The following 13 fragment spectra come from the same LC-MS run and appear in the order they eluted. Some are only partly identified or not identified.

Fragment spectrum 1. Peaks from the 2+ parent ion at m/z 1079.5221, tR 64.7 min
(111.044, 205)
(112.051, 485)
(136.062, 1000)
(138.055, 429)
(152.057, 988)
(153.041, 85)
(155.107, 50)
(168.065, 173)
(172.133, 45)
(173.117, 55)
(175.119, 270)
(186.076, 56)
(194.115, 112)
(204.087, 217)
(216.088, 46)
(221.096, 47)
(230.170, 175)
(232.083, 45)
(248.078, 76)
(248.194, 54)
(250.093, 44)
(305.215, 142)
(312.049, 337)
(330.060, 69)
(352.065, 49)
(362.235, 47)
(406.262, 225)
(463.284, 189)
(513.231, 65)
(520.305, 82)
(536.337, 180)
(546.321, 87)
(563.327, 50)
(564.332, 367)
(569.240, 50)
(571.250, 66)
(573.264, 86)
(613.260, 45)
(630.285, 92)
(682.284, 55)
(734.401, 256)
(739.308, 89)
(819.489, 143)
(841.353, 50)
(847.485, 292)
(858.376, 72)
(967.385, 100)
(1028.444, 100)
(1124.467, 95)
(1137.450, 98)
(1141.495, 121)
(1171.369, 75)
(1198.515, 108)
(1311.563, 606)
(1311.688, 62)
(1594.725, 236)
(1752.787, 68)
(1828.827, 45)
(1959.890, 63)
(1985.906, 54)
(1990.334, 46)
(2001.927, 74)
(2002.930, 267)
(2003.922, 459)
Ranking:
1. (+304.21)-TGTP(+15.99)GLP(+15.99)GP(+15.99)P(+15.99)GPMGP(+15.99)P(+15.99)GDR | 0.70
Assigned peaks:
  1311.563 y13
  564.332 b3
  847.485 b6
  175.119 y1
  734.401 b5
  1594.725 y16
  406.262 b1
  463.284 b2
  536.337 a3
  819.489 a6
  305.215 cleaved tag
  1141.495 y11
  1198.515 y12
  1028.444 y10
  1124.467 y11-NH3
  630.285 y6
  546.321 b3-H2O
  573.264 y5
  858.376 y8
  1752.787 y18
  571.250 y11++
  569.240 internal P(+15.99)P(+15.99)GPMG
  841.353 y8-NH3
  613.260 y6-NH3

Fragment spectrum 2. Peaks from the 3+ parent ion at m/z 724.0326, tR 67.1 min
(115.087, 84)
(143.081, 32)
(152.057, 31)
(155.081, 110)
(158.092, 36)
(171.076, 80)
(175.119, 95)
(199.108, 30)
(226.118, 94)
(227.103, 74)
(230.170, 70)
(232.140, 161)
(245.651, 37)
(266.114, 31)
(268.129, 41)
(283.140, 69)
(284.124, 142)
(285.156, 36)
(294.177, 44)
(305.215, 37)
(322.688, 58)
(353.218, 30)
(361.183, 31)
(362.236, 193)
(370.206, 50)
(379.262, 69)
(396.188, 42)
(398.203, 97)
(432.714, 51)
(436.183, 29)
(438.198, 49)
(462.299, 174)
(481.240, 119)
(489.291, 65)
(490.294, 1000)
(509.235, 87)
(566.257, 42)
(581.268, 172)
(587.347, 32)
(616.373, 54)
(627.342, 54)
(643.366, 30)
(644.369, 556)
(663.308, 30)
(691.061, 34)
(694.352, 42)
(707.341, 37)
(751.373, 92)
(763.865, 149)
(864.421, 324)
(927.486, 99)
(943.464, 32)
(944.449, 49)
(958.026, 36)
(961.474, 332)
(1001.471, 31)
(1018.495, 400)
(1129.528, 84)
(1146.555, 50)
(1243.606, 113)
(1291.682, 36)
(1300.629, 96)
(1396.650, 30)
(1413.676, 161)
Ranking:
1. (+304.21)-GQPGP(+15.99)P(+15.99)GPQGPP(+15.99)GIGYEGR | 0.90
Modifications: a TMTpro tag on the N-terminus, oxidation on P5, oxidation on P6 and oxidation on P12
Bonds covered: 17 of 18
Assigned peaks:
  490.294 b2
  644.369 b4
  1018.495 y10
  961.474 y9
  864.421 y8
  362.236 b1
  462.299 a2
  581.268 y5
  232.140 y2
  1413.676 y14
  763.865 y15++
  284.124 internal GP(+15.99)P(+15.99)
  481.240 y9++
  1243.606 y12
  155.081 internal PG
  927.486 b7
  1300.629 y13
  175.119 y1
  226.118 internal QP
  751.373 y7
  509.235 internal P(+15.99)P(+15.99)GPQ
  1129.528 y11-NH3
  171.076 internal GP(+15.99)
  227.103 internal P(+15.99)P(+15.99)
  283.140 internal QPG
  627.342 b4-NH3
  616.373 a4
  432.714 y8++
  1146.555 y11
  438.198 internal PGP(+15.99)P(+15.99)G
  944.449 y9-NH3
  694.352 y6
  396.188 internal QPGP(+15.99)
  566.257 internal P(+15.99)P(+15.99)GPQG
  268.129 internal PGP(+15.99)
  305.215 cleaved tag
  707.341 y14++
  158.092 y1-NH3
  943.464 y9-H2O
  143.081 internal GP(+15.99)-CO
  587.347 b3
  1001.471 y10-NH3
  361.183 y3
  1396.650 y14-NH3
  199.108 internal P(+15.99)P(+15.99)-CO

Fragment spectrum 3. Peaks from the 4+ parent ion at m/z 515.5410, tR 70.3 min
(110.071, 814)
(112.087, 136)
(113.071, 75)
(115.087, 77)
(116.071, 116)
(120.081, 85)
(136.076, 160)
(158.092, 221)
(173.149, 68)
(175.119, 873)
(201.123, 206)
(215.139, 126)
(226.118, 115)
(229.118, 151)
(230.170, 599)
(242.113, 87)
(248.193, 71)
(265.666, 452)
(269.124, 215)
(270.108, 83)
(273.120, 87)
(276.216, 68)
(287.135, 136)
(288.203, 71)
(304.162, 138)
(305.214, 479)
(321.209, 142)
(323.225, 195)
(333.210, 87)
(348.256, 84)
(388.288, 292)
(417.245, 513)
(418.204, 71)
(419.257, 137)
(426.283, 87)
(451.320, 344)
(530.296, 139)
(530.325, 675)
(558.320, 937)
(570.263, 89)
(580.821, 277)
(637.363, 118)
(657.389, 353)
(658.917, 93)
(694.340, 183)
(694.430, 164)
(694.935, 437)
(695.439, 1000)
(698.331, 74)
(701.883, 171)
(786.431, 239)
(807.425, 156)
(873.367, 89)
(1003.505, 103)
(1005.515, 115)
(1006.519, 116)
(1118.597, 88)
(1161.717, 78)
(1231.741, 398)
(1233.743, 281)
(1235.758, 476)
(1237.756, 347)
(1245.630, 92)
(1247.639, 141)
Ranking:
1. (+304.21)-D(-18.01)GVVEITGK(+304.21)HEER | 0.85
Modifications: a TMTpro tag on the N-terminus, dehydration on D1 and a TMTpro tag on K9
Bonds covered: 8 of 12
Assigned peaks:
  558.320 b3
  175.119 y1
  110.071 imm. H
  530.325 a3
  305.214 cleaved tag
  657.389 b4
  580.821 y7++
  786.431 b5
  158.092 y1-NH3
  701.883 y9++
  530.296 y6++
  304.162 y2
  112.087 imm. R-NH3
  287.135 y2-NH3
  637.363 y8++
  570.263 y4

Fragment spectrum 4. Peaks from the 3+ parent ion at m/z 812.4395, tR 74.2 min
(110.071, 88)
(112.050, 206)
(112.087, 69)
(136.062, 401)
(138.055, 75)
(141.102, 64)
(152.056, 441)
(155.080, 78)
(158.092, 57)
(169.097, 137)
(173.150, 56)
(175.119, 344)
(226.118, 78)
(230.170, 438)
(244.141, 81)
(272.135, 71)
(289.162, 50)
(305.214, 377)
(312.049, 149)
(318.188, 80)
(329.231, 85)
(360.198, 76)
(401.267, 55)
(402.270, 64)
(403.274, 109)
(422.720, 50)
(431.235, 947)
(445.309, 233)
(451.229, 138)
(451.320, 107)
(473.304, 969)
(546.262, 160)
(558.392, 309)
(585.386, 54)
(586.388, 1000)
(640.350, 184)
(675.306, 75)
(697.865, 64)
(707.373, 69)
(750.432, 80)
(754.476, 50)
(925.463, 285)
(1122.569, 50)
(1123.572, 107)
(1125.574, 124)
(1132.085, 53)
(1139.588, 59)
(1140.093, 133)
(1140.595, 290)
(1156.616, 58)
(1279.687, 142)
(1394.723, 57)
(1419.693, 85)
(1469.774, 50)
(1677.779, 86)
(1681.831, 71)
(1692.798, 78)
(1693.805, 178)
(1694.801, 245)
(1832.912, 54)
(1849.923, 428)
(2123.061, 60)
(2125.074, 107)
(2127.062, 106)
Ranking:
1. (+304.21)-PALPAGTEDTAK(+304.21)EDAANR | 0.99
Modifications: a TMTpro tag on the N-terminus and a TMTpro tag on K12
Bonds covered: 12 of 17
Assigned peaks:
  586.388 b3
  473.304 b2
  431.235 y4
  1849.923 y15
  305.214 cleaved tag
  175.119 y1
  558.392 a3
  925.463 y15++
  445.309 a2
  640.350 y9++
  546.262 y5
  1279.687 y9
  169.097 internal PA
  226.118 internal PAG
  360.198 y3
  675.306 y6
  1681.831 y13
  272.135 y2-NH3
  112.087 imm. R-NH3
  402.270 b1
  141.102 internal PA-CO
  697.865 y10++
  1156.616 b9
  158.092 y1-NH3
  1394.723 y10
  754.476 b5
  289.162 y2

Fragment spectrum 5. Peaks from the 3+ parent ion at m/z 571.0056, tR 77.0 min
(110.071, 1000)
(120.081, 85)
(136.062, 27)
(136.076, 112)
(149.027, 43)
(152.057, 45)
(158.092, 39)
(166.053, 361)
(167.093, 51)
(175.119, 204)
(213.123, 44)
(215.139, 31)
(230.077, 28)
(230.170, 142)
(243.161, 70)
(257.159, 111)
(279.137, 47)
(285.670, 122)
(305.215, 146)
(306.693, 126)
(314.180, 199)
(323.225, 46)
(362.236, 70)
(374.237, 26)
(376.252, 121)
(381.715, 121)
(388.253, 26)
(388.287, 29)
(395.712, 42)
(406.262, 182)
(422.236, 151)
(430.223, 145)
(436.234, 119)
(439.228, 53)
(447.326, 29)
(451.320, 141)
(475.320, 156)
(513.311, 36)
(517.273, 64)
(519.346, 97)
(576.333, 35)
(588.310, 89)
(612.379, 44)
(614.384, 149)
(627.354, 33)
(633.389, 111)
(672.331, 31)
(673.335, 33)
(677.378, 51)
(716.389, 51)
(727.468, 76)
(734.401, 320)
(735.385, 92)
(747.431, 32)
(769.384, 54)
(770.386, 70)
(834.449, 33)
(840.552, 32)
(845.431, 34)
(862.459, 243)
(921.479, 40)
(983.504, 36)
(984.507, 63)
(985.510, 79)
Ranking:
1. (+304.21)-S(-18.01)TTTGHLIYK(+304.21) | 0.35
2. (+304.21)-STTT(-18.01)GHLIYK(+304.21) | 0.20
3. (+304.21)-ST(-18.01)TTGHLIYK(+304.21) | 0.15
4. (+304.21)-STT(-18.01)TGHLIYK(+304.21) | 0.15
Assigned peaks (best match):
  110.071 imm. H
  734.401 b5
  614.384 y2
  305.215 cleaved tag
  451.320 y1
  436.234 b6++
  136.076 imm. Y
  727.468 y3
  716.389 b5-H2O
  677.378 b4
  576.333 b3
  840.552 y4
  374.237 b1

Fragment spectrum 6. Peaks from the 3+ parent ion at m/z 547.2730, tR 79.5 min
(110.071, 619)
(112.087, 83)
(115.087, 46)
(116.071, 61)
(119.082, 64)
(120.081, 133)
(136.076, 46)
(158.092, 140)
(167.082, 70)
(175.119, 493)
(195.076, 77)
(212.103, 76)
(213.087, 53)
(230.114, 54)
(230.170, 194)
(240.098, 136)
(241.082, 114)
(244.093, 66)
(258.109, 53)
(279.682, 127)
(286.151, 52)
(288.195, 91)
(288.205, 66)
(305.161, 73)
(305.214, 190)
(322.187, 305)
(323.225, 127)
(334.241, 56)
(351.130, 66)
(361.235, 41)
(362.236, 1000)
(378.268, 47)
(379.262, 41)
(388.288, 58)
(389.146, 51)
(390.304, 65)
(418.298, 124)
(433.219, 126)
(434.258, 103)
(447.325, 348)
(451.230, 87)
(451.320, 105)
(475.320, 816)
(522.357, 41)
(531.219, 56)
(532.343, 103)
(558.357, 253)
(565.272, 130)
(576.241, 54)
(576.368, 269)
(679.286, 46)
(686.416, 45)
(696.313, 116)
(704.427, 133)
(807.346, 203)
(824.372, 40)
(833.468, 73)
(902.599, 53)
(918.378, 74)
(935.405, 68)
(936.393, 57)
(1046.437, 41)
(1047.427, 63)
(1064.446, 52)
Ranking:
1. (+304.21)-GITQEQ(-17.03)MNEFR | 0.70
2. (+304.21)-GITQEQMN(-17.03)EFR | 0.05
Assigned peaks (best match):
  362.236 b1
  475.320 b2
  175.119 y1
  447.325 a2
  322.187 y2
  576.368 b3
  558.357 b3-H2O
  807.346 y6
  305.214 cleaved tag
  158.092 y1-NH3
  240.098 internal QE-H2O
  120.081 imm. F
  704.427 b4
  565.272 y4
  433.219 y3-H2O
  696.313 y5
  241.082 internal EQ(-17.03)
  451.230 y3
  112.087 imm. R-NH3
  212.103 internal TQ-H2O
  918.378 y7-H2O
  833.468 b5
  305.161 y2-NH3
  244.093 internal NE
  1047.427 y8-NH3
  936.393 y7
  334.241 a1
  230.114 internal TQ
  213.087 internal EQ(-17.03)-CO
  258.109 internal QE
  1064.446 y8
  679.286 y5-NH3
  686.416 b4-H2O
  1046.437 y8-H2O

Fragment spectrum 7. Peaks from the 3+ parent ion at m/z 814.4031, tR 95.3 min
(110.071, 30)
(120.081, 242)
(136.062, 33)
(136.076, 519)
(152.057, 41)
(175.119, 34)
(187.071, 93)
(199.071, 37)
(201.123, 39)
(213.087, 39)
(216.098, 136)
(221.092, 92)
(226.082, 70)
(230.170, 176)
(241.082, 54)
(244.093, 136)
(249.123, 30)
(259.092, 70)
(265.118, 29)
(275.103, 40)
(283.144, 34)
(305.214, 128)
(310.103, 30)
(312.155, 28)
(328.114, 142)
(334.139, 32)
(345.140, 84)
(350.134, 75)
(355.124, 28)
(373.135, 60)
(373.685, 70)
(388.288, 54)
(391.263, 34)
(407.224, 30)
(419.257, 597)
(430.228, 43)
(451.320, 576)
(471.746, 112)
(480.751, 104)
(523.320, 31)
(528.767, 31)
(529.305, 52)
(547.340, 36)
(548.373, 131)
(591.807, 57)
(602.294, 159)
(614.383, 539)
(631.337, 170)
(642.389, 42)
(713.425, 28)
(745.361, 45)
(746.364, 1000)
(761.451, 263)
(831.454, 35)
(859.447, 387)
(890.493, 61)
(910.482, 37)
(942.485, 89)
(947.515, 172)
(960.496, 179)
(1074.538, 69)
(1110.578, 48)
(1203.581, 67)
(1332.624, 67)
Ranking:
1. (+304.21)-NPDDITNEEYGEFC(+57.02)K(+304.21) via the M+2 peak | 0.90
Modifications: a TMTpro tag on the N-terminus, carbamidomethylation on C14 and a TMTpro tag on K15
Bonds covered: 9 of 14
Assigned peaks:
  746.364 b4
  419.257 b1
  451.320 y1
  136.076 imm. Y
  859.447 b5
  120.081 imm. F
  960.496 b6
  631.337 b3
  328.114 internal PDD
  216.098 internal TN
  244.093 internal NE
  305.214 cleaved tag
  187.071 internal GE
  221.092 internal YG
  942.485 b6-H2O
  345.140 internal TNE
  350.134 internal EYG
  259.092 internal EE
  226.082 internal NE-H2O
  1074.538 b7
  1203.581 b8
  1332.624 b9
  373.135 internal NEE
  241.082 internal EE-H2O
  213.087 internal PD
  831.454 a5
  391.263 a1
  334.139 internal GEF
  355.124 internal NEE-H2O

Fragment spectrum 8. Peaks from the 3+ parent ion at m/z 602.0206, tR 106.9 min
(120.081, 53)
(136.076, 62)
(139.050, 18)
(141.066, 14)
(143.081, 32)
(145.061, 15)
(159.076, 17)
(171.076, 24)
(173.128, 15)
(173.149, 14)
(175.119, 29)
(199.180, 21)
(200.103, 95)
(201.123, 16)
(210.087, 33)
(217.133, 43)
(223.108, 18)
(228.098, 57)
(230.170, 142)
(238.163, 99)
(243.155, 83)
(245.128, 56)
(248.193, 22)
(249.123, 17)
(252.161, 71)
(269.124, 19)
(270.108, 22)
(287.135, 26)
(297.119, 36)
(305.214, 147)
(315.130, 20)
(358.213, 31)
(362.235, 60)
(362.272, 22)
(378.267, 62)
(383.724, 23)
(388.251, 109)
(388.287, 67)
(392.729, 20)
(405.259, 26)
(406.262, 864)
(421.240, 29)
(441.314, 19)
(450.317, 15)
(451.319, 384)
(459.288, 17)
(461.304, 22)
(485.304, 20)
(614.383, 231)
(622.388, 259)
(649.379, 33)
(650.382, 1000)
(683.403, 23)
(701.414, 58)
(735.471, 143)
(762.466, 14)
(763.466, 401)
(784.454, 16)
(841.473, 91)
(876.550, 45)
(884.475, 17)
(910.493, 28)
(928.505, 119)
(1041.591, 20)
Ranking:
1. (+304.21)-TPFLLSGT(-18.01)SYK(+304.21) | 0.85
Modifications: a TMTpro tag on the N-terminus, dehydration on T8 and a TMTpro tag on K11
Bonds covered: 9 of 10
Assigned peaks:
  650.382 b3
  406.262 b1
  763.466 b4
  451.319 y1
  622.388 a3
  614.383 y2
  305.214 cleaved tag
  735.471 a4
  928.505 y6
  841.473 y5
  378.267 a1
  136.076 imm. Y
  701.414 y3
  228.098 internal SGT(-18.01)
  245.128 internal PF
  120.081 imm. F
  876.550 b5
  217.133 internal PF-CO
  210.087 internal SGT(-18.01)-H2O
  143.081 internal T(-18.01)S-CO
  358.213 internal PFL
  421.240 y5++
  910.493 y6-H2O
  171.076 internal T(-18.01)S
  383.724 y4-H2O++
  683.403 y3-H2O
  315.130 internal SGT(-18.01)S
  485.304 b2-H2O
  392.729 y4++
  1041.591 y7
  201.123 internal LS
  784.454 y4
  173.128 internal LS-CO
  145.061 internal SG
  141.066 internal GT(-18.01)

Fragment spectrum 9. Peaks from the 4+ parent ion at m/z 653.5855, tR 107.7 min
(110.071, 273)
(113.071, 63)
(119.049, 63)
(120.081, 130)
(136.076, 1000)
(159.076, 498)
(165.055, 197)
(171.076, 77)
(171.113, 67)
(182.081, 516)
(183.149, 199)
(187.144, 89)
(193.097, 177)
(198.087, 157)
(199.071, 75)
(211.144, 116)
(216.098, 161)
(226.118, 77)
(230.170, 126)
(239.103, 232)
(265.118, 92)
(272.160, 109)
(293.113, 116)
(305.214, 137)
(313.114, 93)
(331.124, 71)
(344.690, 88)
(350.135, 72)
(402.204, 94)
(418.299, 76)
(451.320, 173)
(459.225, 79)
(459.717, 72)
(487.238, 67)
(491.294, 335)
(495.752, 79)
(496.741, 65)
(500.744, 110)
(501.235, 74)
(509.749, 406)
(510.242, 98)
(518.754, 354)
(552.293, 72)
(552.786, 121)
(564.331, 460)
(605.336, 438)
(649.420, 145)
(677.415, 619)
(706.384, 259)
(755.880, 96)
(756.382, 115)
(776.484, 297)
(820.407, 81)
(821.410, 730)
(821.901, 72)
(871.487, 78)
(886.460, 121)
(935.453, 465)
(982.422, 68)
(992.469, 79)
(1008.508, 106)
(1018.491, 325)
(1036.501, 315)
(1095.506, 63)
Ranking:
1. (+304.21)-TTGIVLDSGDGVTHNVPIYEGY | 0.90
Modifications: a TMTpro tag on the N-terminus
Bonds covered: 6 of 21
Termini: one end was not made by the enzyme
Assigned peaks:
  136.076 imm. Y
  677.415 b4
  182.081 y1
  564.331 b3
  776.484 b5
  110.071 imm. H
  239.103 y2
  649.420 a4
  305.214 cleaved tag
  886.460 b15++
  272.160 internal TGI
  350.135 y3-H2O

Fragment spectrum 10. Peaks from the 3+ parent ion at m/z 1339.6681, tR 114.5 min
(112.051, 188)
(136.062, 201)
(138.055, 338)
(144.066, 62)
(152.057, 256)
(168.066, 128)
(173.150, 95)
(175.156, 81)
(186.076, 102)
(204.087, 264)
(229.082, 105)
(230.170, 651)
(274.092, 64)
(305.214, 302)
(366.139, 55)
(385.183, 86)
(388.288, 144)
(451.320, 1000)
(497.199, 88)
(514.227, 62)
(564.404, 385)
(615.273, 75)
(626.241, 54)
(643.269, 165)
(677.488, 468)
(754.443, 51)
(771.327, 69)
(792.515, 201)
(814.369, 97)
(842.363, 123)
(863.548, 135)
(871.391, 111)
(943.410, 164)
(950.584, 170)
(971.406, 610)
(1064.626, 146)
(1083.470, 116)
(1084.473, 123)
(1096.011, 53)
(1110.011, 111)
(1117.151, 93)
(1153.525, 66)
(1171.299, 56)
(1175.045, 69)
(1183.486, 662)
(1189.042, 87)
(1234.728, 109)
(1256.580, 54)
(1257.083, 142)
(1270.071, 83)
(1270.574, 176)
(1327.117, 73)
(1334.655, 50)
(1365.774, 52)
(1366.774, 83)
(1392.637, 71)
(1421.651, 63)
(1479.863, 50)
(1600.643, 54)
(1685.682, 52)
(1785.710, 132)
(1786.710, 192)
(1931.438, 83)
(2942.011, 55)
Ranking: unknown

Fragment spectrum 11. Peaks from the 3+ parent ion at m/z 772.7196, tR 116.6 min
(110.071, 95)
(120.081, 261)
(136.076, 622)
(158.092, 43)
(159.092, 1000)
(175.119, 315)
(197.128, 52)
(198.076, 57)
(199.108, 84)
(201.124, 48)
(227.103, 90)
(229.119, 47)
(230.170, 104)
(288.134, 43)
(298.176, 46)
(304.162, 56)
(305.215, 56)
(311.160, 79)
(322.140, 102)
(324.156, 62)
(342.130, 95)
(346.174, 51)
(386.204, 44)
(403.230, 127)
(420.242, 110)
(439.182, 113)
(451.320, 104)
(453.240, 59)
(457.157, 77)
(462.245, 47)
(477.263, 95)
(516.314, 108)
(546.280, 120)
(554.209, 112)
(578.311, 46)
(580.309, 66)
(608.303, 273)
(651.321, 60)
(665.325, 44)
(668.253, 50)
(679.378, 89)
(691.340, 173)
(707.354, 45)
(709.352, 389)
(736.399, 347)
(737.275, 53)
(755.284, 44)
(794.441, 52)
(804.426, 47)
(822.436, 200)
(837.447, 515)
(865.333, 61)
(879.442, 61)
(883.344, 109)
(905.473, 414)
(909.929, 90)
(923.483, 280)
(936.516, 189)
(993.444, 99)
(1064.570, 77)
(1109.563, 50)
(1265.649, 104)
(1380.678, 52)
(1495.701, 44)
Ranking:
1. (+304.21)-DGTENGDFLALDLGGTNFR | 0.90
Modifications: a TMTpro tag on the N-terminus
Bonds covered: 7 of 18
Termini: one end was not made by the enzyme
Assigned peaks:
  175.119 y1
  120.081 imm. F
  420.242 b1
  993.444 b7
  477.263 b2
  580.309 y11-NH3++
  651.321 y6
  305.215 cleaved tag
  578.311 b3
  707.354 b4
  158.092 y1-NH3

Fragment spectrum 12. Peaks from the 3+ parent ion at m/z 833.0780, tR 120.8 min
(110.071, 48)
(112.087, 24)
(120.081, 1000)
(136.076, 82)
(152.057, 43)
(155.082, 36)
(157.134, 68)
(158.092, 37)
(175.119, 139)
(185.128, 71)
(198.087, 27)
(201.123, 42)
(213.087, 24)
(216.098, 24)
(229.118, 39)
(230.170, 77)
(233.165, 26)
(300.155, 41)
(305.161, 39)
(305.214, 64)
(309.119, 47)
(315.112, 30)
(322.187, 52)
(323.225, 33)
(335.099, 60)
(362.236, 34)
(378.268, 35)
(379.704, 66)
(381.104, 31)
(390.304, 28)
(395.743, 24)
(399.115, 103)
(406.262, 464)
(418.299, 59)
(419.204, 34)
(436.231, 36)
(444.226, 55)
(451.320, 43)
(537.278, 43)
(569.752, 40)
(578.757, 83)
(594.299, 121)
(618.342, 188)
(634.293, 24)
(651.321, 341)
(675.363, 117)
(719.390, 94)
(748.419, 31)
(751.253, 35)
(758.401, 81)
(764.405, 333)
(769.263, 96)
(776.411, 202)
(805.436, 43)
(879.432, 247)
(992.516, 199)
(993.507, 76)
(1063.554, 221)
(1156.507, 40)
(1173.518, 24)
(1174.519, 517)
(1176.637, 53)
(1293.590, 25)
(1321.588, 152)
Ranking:
1. (+304.21)-TPDGTEN(-17.03)GDFLALDLGGTNFR | 0.70
Assigned peaks:
  120.081 imm. F
  1174.519 b9
  406.262 b1
  651.321 y6
  764.405 y7
  879.432 y8
  1063.554 y10
  776.411 b5
  992.516 y9
  618.342 b3
  1321.588 b10
  175.119 y1
  594.299 y5
  675.363 b4
  399.115 internal EN(-17.03)GD
  758.401 b5-H2O
  185.128 internal LA
  157.134 internal LA-CO
  305.214 cleaved tag
  1176.637 y11
  322.187 y2
  537.278 y4
  201.123 internal LD-CO
  300.155 internal ALD
  1156.507 b9-H2O
  305.161 y2-NH3
  229.118 internal LD
  158.092 y1-NH3
  436.231 y3
  378.268 a1
  419.204 y3-NH3
  748.419 a5
  198.087 internal TN-H2O
  1293.590 a10
  216.098 internal TN
  112.087 imm. R-NH3
  213.087 internal PD
  634.293 y6-NH3

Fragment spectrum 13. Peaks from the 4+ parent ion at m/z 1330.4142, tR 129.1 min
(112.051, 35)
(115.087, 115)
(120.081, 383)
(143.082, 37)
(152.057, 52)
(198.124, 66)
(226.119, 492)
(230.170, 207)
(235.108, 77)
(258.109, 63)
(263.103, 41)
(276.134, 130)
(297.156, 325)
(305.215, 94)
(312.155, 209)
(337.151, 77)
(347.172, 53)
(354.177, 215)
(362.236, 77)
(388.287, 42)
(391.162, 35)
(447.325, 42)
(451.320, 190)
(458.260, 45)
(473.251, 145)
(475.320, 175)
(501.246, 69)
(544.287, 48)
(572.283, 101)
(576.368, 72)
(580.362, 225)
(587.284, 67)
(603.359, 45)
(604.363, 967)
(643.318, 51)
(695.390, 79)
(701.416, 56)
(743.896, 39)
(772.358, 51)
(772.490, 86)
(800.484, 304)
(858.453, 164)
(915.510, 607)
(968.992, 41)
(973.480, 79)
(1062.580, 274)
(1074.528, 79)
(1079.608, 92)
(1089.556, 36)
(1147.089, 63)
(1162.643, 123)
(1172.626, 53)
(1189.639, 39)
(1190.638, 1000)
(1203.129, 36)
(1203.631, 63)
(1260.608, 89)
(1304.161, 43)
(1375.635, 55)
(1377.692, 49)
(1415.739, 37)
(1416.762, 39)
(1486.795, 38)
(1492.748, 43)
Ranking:
1. (+304.21)-GLEPVDFQPQAGFAAEGVESGTAFSDINLQEK(+304.21)DWTDYDEK(+304.21) via the M+2 peak | 0.98
Modifications: a TMTpro tag on the N-terminus, a TMTpro tag on K32 and a TMTpro tag on K40
Bonds covered: 23 of 39
Assigned peaks:
  1190.638 b8
  604.363 b3
  915.510 b6
  226.119 internal QP
  120.081 imm. F
  297.156 internal PQA
  800.484 b5
  1062.580 b7
  580.362 y2
  354.177 internal QPQ
  312.155 internal PVD
  451.320 y1
  475.320 b2
  858.453 y4
  276.134 internal FQ
  1162.643 a8
  115.087 internal AA-CO
  572.283 internal PQAGFA
  305.215 cleaved tag
  1260.608 y7
  772.490 a5
  973.480 y5
  1074.528 y6
  695.390 y3
  235.108 internal FS
  362.236 b1
  576.368 a3
  501.246 internal FQPQ
  587.284 internal PVDFQ
  198.124 internal QP-CO
  1203.631 y14++ isotope
  258.109 internal QE
  701.416 b4
  1375.635 y8
  1172.626 b8-H2O
  347.172 internal AGFA
  1377.692 y17++
  1304.161 y16++
  447.325 a2
  263.103 internal DF
  968.992 y10++
  1486.795 b11
  143.082 internal AA
  1415.739 b10
  1089.556 y12++
  1203.129 y14++
  391.162 internal DFQ

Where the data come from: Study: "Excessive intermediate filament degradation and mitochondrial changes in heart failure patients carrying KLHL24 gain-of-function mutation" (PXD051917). The sample was sourced from Homo sapiens. Proteolysis was carried out with trypsin. Instrument and fragmentation method: Orbitrap Exploris 480, HCD.